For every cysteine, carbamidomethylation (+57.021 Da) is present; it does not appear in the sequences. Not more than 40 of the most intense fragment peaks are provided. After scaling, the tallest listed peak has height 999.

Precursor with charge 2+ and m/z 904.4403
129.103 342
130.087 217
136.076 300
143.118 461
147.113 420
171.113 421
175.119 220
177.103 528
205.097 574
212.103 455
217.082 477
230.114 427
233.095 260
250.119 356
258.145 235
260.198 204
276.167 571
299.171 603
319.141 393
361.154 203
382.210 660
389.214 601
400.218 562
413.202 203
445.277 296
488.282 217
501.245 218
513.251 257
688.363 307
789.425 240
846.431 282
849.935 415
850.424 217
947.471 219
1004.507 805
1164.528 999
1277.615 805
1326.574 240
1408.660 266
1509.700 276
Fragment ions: 147.113 = y(1); 260.198 = y(2); 445.277 = y(4); 688.363 = y(6); 846.431 = y(8); 947.471 = y(9); 1004.507 = y(10); 1164.528 = y(11); 1277.615 = y(12); 1408.660 = y(13); 1509.700 = y(14); 171.113 = b(2); 299.171 = b(3); 400.218 = b(4); 129.103 = y(1)-H2O; 130.087 = y(1)-NH3; 382.210 = b(4)-H2O; 513.251 = b(5)-H2O; 143.118 = a(2); 212.103 = internal QT-H2O; 230.114 = internal QT; 233.095 = internal TM; 361.154 = internal QTM
Proposed peptide: AVQTMLCGTSANENAIK
Match confidence: secure
Chemical formula: C73H126N22O27S2
Monoisotopic mass: 1806.8604 Da
Backbone bonds with an ion: 12 of 16
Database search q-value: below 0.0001
Protein: Probable 4-aminobutyrate aminotransferase, mitochondrial (gta-1, Q21217)
Position in protein: 141-157
Species: Caenorhabditis elegans
Measured neutral mass: 1806.866 Da
Residues the ladder does not order: A1-V2, S10-A11, N12-E13, N14-A15

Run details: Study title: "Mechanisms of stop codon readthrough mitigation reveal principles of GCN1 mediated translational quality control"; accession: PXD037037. Organisms in this study: Caenorhabditis elegans and Homo sapiens. Digested with trypsin. Instrument: Q Exactive HF, HCD.